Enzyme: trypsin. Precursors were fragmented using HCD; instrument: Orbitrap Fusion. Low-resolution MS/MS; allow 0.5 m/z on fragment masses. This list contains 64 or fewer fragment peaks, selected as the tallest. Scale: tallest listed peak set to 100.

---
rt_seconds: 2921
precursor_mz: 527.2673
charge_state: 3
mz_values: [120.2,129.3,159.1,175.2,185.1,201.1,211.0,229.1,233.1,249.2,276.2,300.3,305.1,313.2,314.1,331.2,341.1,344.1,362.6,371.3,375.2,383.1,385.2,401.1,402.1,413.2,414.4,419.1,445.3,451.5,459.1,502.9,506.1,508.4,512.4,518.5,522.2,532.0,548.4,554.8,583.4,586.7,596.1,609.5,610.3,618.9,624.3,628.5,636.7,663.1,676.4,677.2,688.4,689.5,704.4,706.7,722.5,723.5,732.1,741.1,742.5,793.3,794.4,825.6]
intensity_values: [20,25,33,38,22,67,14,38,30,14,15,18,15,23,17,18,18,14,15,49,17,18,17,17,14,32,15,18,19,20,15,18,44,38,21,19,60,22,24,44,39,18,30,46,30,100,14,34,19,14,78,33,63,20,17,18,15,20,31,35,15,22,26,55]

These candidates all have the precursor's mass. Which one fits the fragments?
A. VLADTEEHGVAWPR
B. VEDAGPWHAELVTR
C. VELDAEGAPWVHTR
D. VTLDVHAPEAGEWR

The answer is B. b and y ions matched to peaks: 3 for A, 14 for B, 7 for C and 5 for D.

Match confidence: 0.99
Marked peaks: imm(W) (159.1), y1 (175.2), a2 (201.1), b2 (229.1), y2 (276.2), b3 (344.1), y3 (375.2), y7^2+ or y11^3+ (413.2), y12^3+ (451.5), y8^2+ (506.1), y9^2+ (554.8), y10^2+ (583.4), y11^2+ (618.9), y12^2+ (676.4), y6 (688.4), y6 isotope (689.5), y13^2+ (741.1), y7 (825.6)